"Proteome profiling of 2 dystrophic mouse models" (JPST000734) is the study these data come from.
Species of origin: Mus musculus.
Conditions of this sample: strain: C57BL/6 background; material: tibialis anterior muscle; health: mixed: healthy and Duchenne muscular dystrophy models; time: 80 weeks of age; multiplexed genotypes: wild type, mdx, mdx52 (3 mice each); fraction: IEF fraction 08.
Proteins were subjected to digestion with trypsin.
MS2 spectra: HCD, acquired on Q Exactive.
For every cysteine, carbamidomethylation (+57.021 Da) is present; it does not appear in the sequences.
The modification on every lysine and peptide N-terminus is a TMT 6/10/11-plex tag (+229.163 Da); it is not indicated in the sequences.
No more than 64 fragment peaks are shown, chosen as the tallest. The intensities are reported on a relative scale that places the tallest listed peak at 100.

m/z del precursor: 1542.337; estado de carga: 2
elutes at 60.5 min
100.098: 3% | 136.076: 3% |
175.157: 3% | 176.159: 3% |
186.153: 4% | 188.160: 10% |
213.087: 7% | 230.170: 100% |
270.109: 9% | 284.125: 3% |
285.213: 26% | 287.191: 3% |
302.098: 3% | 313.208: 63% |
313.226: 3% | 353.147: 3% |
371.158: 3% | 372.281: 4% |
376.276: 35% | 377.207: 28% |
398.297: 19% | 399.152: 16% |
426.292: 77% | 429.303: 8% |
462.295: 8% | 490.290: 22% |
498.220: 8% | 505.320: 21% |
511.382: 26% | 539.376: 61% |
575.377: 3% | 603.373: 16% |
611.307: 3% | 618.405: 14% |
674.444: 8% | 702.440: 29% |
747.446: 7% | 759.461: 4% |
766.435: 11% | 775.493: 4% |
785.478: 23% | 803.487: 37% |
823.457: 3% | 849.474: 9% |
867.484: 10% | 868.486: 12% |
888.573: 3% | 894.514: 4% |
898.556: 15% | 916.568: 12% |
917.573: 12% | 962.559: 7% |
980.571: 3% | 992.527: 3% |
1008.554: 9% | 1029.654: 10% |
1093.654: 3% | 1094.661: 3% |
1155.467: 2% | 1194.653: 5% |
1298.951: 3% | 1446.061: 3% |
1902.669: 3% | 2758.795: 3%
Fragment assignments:
m/z 136.076: imm. Y
m/z 230.170: cleaved tag
m/z 270.109: internal PDG
m/z 302.098: internal DGE
m/z 376.276: y1
m/z 377.207: b1
m/z 399.152: internal PDGE
m/z 426.292: b2-CH4SO
m/z 462.295: a2
m/z 490.290: b2
m/z 498.220: internal PDGEV
m/z 505.320: y2
m/z 539.376: b3-CH4SO
m/z 575.377: a3
m/z 603.373: b3
m/z 611.307: internal PDGEVI
m/z 618.405: y3
m/z 702.440: b4-CH4SO
m/z 747.446: y4
m/z 766.435: b4
m/z 803.487: b5-CH4SO
m/z 849.474: b5-H2O
m/z 867.484: b5
m/z 894.514: y5
m/z 916.568: b6-CH4SO
m/z 917.573: b6-CH4SO 13C
m/z 962.559: b6-H2O
m/z 980.571: b6
m/z 1008.554: y6
m/z 1029.654: b7-CH4SO
m/z 1093.654: b7
m/z 1094.661: b7 13C
m/z 1194.653: y8
Top candidate: M[+15.9949]LIYTILPDGEVIADSVNFEIEK
Confidence in the match: 0.99
Modifications: oxidation on M1 | Formula: C135[13C]8H229N27[15N]2O43S | Theoretical neutral mass: 3082.6554 Da | Share of listed intensity explained: 68% | Backbone bonds with an ion: 14 of 22 | Neutral mass: 3082.659 Da | Residues the ladder does not order: P8-D15, S16-V17